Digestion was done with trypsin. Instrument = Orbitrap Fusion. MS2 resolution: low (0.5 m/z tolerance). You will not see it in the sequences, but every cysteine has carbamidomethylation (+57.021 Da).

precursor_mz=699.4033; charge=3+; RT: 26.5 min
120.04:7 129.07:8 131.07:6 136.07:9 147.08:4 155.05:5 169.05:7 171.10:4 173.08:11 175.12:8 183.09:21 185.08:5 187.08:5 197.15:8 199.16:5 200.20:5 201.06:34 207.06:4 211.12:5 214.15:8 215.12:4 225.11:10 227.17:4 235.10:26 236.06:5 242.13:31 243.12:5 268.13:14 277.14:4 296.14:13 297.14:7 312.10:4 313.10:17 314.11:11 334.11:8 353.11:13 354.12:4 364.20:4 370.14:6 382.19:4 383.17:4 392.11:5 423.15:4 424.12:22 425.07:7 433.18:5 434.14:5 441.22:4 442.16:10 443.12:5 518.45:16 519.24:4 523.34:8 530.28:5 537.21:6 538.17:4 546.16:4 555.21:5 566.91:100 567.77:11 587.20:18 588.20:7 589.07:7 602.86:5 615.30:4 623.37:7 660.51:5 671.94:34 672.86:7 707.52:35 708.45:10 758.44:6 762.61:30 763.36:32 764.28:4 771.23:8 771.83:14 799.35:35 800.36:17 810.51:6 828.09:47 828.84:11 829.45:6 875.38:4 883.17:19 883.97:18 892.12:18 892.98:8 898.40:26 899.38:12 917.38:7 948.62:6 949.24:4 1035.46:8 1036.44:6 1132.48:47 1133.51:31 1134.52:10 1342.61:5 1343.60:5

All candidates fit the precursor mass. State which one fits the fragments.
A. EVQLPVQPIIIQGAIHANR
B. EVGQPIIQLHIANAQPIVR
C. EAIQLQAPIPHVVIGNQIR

C

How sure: 99%
Matched peaks:
m/z 173.08: a2
m/z 175.12: y1
m/z 201.06: b2
m/z 296.14: b3-H2O
m/z 424.12: b4-H2O
m/z 442.16: b4
m/z 518.45: y9^2
m/z 530.28: y4
m/z 537.21: b5-H2O
m/z 555.21: b5
m/z 566.91: y10^2
m/z 587.20: y5
m/z 588.20: y5 M+1
m/z 623.37: y11^2
m/z 671.94: y12^2
m/z 707.52: y13^2
m/z 771.83: y14^2
m/z 799.35: y7
m/z 800.36: y7 M+1
m/z 828.09: y15^2
m/z 892.12: y16^2
m/z 898.40: y8
m/z 899.38: y8 M+1
m/z 948.62: y17^2
m/z 1035.46: y9
m/z 1036.44: y9 M+1
m/z 1132.48: y10
m/z 1133.51: y10 M+1
m/z 1342.61: y12